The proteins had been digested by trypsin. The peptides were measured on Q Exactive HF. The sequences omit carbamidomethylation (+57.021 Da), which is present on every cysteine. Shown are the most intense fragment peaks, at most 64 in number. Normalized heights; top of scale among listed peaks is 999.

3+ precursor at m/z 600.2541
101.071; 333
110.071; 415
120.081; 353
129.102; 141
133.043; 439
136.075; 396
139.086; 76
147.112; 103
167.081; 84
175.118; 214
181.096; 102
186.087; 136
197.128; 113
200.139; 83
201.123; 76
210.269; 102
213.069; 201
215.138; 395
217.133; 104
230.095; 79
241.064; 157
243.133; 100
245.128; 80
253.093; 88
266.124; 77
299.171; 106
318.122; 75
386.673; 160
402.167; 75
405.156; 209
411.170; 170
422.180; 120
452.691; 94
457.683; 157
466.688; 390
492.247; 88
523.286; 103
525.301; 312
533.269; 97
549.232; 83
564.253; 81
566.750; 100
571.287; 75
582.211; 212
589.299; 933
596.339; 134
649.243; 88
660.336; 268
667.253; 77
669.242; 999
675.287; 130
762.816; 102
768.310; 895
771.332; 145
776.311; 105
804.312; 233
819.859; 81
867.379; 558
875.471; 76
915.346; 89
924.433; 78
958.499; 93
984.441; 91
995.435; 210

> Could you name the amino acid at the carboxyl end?
Arginine (R)

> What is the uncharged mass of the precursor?
Evaluating 3 × (m/z − 1.00728) gives 1797.740 Da.

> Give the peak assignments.
175.118 y1 +R | 422.180 y3 +SC | 582.211 y4 +C | 669.242 y5 +S | 768.310 y6 +V | 867.379 y7 +V | 995.435 y8 +Q | 566.750 y9++ +H | 771.332 y12++ +FFD | 819.859 y13++ +P | 405.156 b3 +CPF | 667.253 b5 +FD | 804.312 b6 +H | 466.688 b7++ +Q | 318.122 y2-NH3 | 762.816 y12-NH3++ | 649.243 b5-H2O | 915.346 b7-NH3 | 457.683 b7-H2O++ | 133.043 a1 | 230.095 a2 | 776.311 a6 | 217.133 internal-PF-CO | 245.128 internal-PF | 253.093 internal-DH | 266.124 internal-HQ | 101.071 Q immonium | 110.071 H immonium | 120.081 F immonium

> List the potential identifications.
CPFFDHQVVSCSCR
Probability correct: 0.99
Probably mixed in: EIANLAPPTM[Oxidation]K, 2+, precursor 600.82. Ions: 147.112 y1 | 243.133 b2 | 492.247 y4 | 589.299 y5 | 660.336 y6 | 958.499 y9